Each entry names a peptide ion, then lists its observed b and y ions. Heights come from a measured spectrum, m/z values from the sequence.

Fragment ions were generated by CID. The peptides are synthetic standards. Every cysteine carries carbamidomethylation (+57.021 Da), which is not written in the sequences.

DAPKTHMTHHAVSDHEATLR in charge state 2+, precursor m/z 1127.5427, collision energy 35
389.251 (1)[y3] 460.288 (4)[y4] 513.267 (1)[b5] 578.769 (1)[b10++] 589.330 (2)[y5] 614.288 (1)[b11++] 618.310 (1)[y11++] 650.326 (1)[b6]
726.389 (53)[y6] 781.366 (1)[b7] 833.381 (1)[b15++] 841.416 (3)[y7] 871.413 (6)[y15++] 882.414 (2)[b8] 921.937 (11)[y16++] 928.448 (11)[y8]
933.421 (1)[b17++] 983.945 (3)[b18++] 985.984 (4)[y17++] 1019.473 (20)[b9] 1027.517 (8)[y9] 1034.511 (25)[y18++] 1070.029 (100)[y19++] 1098.554 (15)[y10]
1156.532 (4)[b10] 1227.569 (3)[b11] 1235.613 (15)[y11] 1326.637 (6)[b12] 1372.672 (9)[y12] 1413.669 (6)[b13] 1473.719 (7)[y13] 1528.696 (22)[b14]
1604.760 (5)[y14] 1665.755 (1)[b15] 1741.819 (4)[y15] 1794.798 (2)[b16] 1842.866 (1)[y16] 1865.835 (1)[b17]

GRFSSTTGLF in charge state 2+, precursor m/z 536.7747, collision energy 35
166.086 (15)[y1] 214.130 (1)[b2] 279.170 (5)[y2] 318.659 (1)[b6++] 336.192 (3)[y3] 361.198 (1)[b3] 369.182 (1)[b7++] 397.693 (3)[b8++]
437.239 (6)[y4] 448.230 (3)[b4] 454.235 (100)[b9++] 508.264 (9)[y9++] 625.319 (2)[y6] 636.310 (7)[b6] 712.351 (1)[y7] 737.358 (11)[b7]
794.379 (15)[b8] 859.420 (2)[y8] 907.463 (59)[b9]

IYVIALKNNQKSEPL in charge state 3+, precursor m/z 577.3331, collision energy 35
229.155 (7)[y2] 277.155 (29)[b2] 287.166 (1)[y5++] 351.195 (1)[y6++] 358.197 (1)[y3] 376.223 (13)[b3] 401.265 (1)[b7++] 408.217 (1)[y7++]
445.229 (1)[y4] 458.287 (1)[b8++] 465.238 (1)[y8++] 489.307 (5)[b4] 515.308 (1)[b9++] 529.285 (5)[y9++] 560.344 (5)[b5] 573.324 (1)[y5]
579.338 (1)[b10++] 585.828 (8)[y10++] 621.346 (23)[y11++] 643.385 (1)[b11++] 673.428 (3)[b6] 677.888 (43)[y12++] 686.901 (1)[b12++] 701.383 (1)[y6]
727.422 (100)[y13++] 751.422 (34)[b13++] 799.949 (9)[b14++] 801.523 (4)[b7] 808.954 (16)[y14++] 815.426 (1)[y7] 915.566 (1)[b8] 929.469 (1)[y8]
1029.609 (1)[b9] 1057.564 (1)[y9] 1157.668 (1)[b10] 1170.648 (1)[y10] 1241.685 (1)[y11] 1354.769 (1)[y12] 1372.795 (1)[b12]

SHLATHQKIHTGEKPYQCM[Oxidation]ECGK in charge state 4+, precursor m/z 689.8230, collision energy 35
204.134 (2)[y2] 225.098 (28)[b2] 301.831 (1)[b8+++] 338.182 (23)[b3] 339.526 (3)[b9+++] 364.165 (5)[y3] 409.219 (10)[b4] 437.902 (4)[b12+++]
452.243 (1)[b8++] 464.670 (1)[y7++] 480.916 (1)[b13+++] 482.533 (3)[y11+++] 508.785 (10)[b9++] 510.267 (3)[b5] 555.966 (7)[b15+++] 577.315 (28)[b10++]
580.909 (10)[y14+++] 594.728 (28)[y9++] 627.839 (11)[b11++] 640.243 (12)[y5] 647.326 (9)[b6] 656.349 (41)[b12++] 658.775 (66)[y10++] 661.302 (41)[y16+++]
720.871 (10)[b13++] 723.297 (3)[y11++] 749.675 (14)[y18+++] 751.807 (14)[y12++] 755.362 (1)[b19+++] 775.385 (8)[b7] 783.358 (9)[y19+++] 784.918 (12)[b14++]
800.274 (10)[y6] 807.037 (36)[y20+++] 833.445 (4)[b15++] 844.731 (100)[y21+++] 870.861 (42)[y14++] 903.480 (8)[b8] 914.976 (2)[b16++] 928.332 (27)[y7]
991.450 (1)[y16++] 1055.479 (3)[y17++] 1091.396 (4)[y8] 1153.623 (3)[b10] 1188.448 (10)[y9] 1316.543 (2)[y10]

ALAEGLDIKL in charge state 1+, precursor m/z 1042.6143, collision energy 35
373.281 (10)[y3] 385.208 (7)[b4] 442.230 (7)[b5] 488.308 (11)[y4] 555.314 (17)[b6] 601.392 (3)[y5] 658.413 (26)[y6] 670.341 (100)[b7]
783.425 (56)[b8] 787.456 (11)[y7] 858.493 (23)[y8] 911.520 (13)[b9] 971.577 (1)[y9]

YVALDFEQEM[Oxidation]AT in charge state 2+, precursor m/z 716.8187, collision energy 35
263.139 (26)[b2] 334.176 (64)[b3] 338.138 (14)[y3] 447.260 (47)[b4] 467.181 (33)[y4] 562.287 (78)[b5] 595.239 (68)[y5] 709.356 (87)[b6]
724.282 (13)[y6] 838.398 (100)[b7] 871.350 (55)[y7] 966.457 (70)[b8] 986.377 (46)[y8] 1095.499 (50)[b9] 1099.461 (72)[y9] 1170.498 (8)[y10]
1242.535 (92)[b10] 1269.567 (2)[y11] 1313.572 (26)[b11]

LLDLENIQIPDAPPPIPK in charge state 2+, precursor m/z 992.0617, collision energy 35
342.202 (1)[b3] 357.250 (1)[y3] 454.302 (1)[y4] 455.286 (1)[b4] 466.266 (1)[y9++] 551.355 (3)[y5] 584.329 (1)[b5] 643.379 (1)[y12++]
648.408 (14)[y6] 698.372 (3)[b6] 700.401 (1)[y13++] 719.445 (8)[y7] 811.456 (10)[b7] 821.464 (1)[y15++] 834.472 (1)[y8] 931.525 (100)[y9]
935.520 (1)[y17++] 939.515 (12)[b8] 1044.609 (17)[y10] 1052.599 (30)[b9] 1149.651 (1)[b10] 1172.667 (22)[y11] 1264.678 (1)[b11] 1285.751 (4)[y12]
1335.715 (9)[b12] 1399.794 (4)[y13] 1432.768 (1)[b13] 1528.837 (1)[y14] 1529.821 (1)[b14] 1626.874 (1)[b15] 1641.921 (1)[y15] 1739.958 (3)[b16]
1756.948 (1)[y16] 1837.011 (1)[b17]